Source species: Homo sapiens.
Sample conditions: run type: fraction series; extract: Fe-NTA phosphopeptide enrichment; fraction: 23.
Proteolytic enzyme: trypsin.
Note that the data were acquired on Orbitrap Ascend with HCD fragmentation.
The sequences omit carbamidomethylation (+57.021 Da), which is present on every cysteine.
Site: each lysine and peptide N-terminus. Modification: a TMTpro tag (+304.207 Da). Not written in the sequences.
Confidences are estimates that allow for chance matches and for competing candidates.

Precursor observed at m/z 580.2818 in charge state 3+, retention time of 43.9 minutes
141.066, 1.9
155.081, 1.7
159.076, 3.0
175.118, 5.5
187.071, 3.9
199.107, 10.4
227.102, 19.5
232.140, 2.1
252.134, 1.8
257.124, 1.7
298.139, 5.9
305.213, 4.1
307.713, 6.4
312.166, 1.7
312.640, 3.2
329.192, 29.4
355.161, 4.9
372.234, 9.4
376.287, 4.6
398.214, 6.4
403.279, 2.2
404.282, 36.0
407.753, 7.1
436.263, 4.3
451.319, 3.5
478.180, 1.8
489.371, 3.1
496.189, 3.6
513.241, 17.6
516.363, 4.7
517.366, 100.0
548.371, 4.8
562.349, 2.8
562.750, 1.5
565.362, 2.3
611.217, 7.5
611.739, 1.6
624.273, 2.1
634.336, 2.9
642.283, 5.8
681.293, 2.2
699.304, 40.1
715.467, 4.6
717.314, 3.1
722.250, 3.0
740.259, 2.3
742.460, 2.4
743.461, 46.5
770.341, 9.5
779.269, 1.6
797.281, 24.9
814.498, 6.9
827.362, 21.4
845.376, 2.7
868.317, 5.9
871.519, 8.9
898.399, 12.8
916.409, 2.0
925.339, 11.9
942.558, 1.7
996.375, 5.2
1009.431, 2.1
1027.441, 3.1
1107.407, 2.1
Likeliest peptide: VLPEAGAGEDS[Phospho]PGR, 99%
Elemental formula: C64[13C]7H117N18[15N]2O28P
Bond coverage: 12 of 13
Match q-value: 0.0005
Residues whose order the peaks leave open: P3-E4
Annotation: 175.118 -> y1, 232.140 -> y2, 329.192 -> y3, 496.189 -> y4, 611.217 -> y5, 740.259 -> y6, 797.281 -> y7, 868.317 -> y8, 925.339 -> y9, 996.375 -> y10, 611.739 -> y12++, 404.282 -> b1, 517.366 -> b2, 743.461 -> b4, 814.498 -> b5, 871.519 -> b6, 942.558 -> b7, 312.166 -> y3-NH3, 398.214 -> y4-H3PO4, 478.180 -> y4-H2O, 513.241 -> y5-H3PO4, 257.124 -> y5-H3PO4++, 642.283 -> y6-H3PO4, 722.250 -> y6-H2O, 699.304 -> y7-H3PO4, 779.269 -> y7-H2O, 770.341 -> y8-H3PO4, 827.362 -> y9-H3PO4, 898.399 -> y10-H3PO4, 1027.441 -> y11-H3PO4, 1107.407 -> y11-H2O, 562.750 -> y12-H3PO4++, 376.287 -> a1, 489.371 -> a2, 715.467 -> a4, 155.081 -> internal PG, 159.076 -> internal GE-CO, 187.071 -> internal GE, 199.107 -> internal PE-CO, 227.102 -> internal PE, 298.139 -> internal PEA, 355.161 -> internal PEAG, 305.213 -> cleaved tag